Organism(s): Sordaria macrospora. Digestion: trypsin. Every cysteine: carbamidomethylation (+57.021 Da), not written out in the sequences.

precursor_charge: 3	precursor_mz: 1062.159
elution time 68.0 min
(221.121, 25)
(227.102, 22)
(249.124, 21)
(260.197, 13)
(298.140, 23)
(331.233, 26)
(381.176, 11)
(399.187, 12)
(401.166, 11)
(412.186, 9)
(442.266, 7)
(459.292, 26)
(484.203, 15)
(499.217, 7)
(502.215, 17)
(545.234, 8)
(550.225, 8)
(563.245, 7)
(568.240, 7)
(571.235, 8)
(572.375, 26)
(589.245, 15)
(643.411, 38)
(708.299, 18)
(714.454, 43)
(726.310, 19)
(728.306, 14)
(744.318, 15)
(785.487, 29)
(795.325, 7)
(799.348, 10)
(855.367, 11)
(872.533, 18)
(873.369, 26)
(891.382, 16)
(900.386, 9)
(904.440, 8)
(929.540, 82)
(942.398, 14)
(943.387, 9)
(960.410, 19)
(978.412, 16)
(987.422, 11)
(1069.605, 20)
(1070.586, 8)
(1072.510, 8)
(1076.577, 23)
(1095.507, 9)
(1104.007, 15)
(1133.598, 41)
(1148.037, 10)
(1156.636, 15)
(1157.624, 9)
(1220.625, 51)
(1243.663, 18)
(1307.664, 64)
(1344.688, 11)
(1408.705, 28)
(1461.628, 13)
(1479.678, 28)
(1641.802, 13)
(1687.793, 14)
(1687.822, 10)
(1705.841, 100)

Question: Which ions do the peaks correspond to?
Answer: 260.197 = y2; 331.233 = y3; 459.292 = y4; 572.375 = y5; 643.411 = y6; 714.454 = y7; 785.487 = y8; 929.540 = y10; 1076.577 = y11; 1133.598 = y12; 1220.625 = y13; 1307.664 = y14; 1408.705 = y15; 1705.841 = y18; 249.124 = b2; 412.186 = b3; 499.217 = b4; 744.318 = b7; 891.382 = b8; 978.412 = b9; 442.266 = y4-17; 1069.605 = y12-64; 1156.636 = y13-64; 1243.663 = y14-64; 1687.822 = y18-18; 1095.507 = y23-17^2; 568.240 = b5-18; 726.310 = b7-18; 873.369 = b8-18; 960.410 = b9-18; 1461.628 = b14-18; 227.102 = PE internal; 298.140 = PEA internal; 399.187 = TPEA internal; 401.166 = PSSE internal; 502.215 = PSSET internal

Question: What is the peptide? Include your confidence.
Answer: TFYSSSAFSPSSETPEATSSGM(ox)GSAAALQALK
Confidence: 99%

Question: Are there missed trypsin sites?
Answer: Missed sites: 0.